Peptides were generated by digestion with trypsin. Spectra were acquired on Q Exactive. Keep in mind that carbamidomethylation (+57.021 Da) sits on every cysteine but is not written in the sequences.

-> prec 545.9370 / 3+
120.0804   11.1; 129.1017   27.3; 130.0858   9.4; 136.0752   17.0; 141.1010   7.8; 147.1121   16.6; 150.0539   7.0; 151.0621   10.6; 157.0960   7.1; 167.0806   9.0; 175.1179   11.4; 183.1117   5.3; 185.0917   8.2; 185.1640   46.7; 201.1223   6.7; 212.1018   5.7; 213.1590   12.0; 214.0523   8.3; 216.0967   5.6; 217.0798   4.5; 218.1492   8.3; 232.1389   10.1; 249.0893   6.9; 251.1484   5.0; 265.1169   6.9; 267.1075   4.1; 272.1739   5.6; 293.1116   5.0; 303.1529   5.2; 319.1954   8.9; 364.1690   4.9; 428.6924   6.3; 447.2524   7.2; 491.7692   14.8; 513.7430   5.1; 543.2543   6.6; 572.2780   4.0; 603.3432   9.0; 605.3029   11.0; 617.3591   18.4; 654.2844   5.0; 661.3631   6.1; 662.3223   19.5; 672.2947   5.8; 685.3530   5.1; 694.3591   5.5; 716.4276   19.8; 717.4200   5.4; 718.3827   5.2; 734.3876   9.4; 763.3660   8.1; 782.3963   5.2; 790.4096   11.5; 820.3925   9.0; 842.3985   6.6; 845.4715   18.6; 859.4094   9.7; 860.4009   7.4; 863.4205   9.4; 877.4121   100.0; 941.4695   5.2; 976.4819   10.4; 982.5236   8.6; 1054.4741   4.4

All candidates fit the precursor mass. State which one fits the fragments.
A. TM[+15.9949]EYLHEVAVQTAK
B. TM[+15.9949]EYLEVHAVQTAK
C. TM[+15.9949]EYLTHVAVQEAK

Answer: A
Ion matches (b and y): 12 for A, 10 for B and 7 for C.

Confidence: near certain
Annotated peaks: 129.1017 (y1-H2O); 716.4276 (y7); 845.4715 (y8); 617.3591 (y6); 136.0752 (immonium Y); 147.1121 (y1); 491.7692 (y9 2+); 130.0858 (y1-NH3); 319.1954 (y3); 982.5236 (y9); 218.1492 (y2); 185.0917 (b2-CH4SO); 447.2524 (y4); 249.0893 (b2); 201.1223 (y2-NH3); 543.2543 (internal EYLH); 694.3591 (y12 2+); 685.3530 (y12-H2O 2+); 654.2844 (b5)
Likely co-fragmented peptide: LVGGTGPFEGR, charge 2, m/z 545.29; its peaks: 175.1179 (y1); 213.1590 (b2); 232.1389 (y2); 605.3029 (y5); 662.3223 (y6); 763.3660 (y7); 820.3925 (y8); 877.4121 (y9); 976.4819 (y10)